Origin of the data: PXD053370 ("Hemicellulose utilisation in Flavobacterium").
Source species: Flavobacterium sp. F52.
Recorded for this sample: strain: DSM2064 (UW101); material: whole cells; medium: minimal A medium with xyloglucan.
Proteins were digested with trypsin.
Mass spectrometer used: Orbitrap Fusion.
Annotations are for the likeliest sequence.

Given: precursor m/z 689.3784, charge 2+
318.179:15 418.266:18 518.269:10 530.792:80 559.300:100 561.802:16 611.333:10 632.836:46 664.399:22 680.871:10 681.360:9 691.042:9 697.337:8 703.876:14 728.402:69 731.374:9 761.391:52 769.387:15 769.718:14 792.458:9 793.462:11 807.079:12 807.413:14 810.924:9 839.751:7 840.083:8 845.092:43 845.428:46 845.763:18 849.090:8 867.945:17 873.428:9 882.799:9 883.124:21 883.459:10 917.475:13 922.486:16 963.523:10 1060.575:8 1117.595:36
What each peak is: 418.266 = y4, 664.399 = y6, 792.458 = y7, 963.523 = y9, 1060.575 = y10, 530.792 = y10^2, 1117.595 = y11, 559.300 = y11^2, 632.836 = y12^2, 318.179 = b3
Putative IDs: {"IFGPGNQFVTVAK": "99%"}
Modifications: none
Matched intensity: 40%
Backbone bonds with an ion: 7 of 12
Measured neutral mass: 1376.742 Da